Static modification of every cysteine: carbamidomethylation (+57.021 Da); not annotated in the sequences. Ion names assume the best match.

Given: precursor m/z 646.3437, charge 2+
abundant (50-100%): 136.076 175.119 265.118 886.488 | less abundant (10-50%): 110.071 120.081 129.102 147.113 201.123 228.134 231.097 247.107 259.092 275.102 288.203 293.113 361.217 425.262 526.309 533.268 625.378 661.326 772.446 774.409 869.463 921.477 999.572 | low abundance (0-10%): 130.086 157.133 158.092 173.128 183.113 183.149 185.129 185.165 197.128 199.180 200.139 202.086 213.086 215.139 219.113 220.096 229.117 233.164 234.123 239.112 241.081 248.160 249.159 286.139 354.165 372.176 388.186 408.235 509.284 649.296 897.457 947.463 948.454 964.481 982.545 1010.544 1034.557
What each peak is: 110.071: imm(H) | 120.081: imm(F) | 136.076: imm(Y) | 158.092: y1-NH3 | 173.128: VT-CO internal | 175.119: y1 | 183.113: VT-H2O internal | 200.139: LN-CO internal | 201.123: VT internal | 228.134: LN internal | 239.112: TH internal | 265.118: a2 | 275.102: b2-H2O | 288.203: y2 | 293.113: b2 | 388.186: b3-H2O | 408.235: y3-NH3 | 425.262: y3 | 509.284: y4-NH3 | 526.309: y4 | 625.378: y5 | 649.296: b5-H2O | 772.446: y6 | 869.463: y7-NH3 | 886.488: y7 | 982.545: y8-NH3 | 999.572: y8
Peptide candidates: {"EYLNFVTHIR": 0.99}
Chemical formula: C60H90N16O16; Error: +0.6 ppm; Matched intensity: 67%; Backbone bonds with an ion: 8 of 9; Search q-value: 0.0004; Stretches of unproven order: E1-Y2

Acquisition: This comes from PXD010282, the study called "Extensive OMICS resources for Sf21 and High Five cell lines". Species in the dataset: Spodoptera frugiperda and Trichoplusia ni. Recorded for this sample: strain: Sf21; material: cells; extract: tryptic peptides, high pH reversed-phase prefractionated; method: MaxQuant Andromeda peak list, HCD FTMS. Digestion was done with trypsin. Fragments with a clear isotope pattern were recalculated as singly charged ions.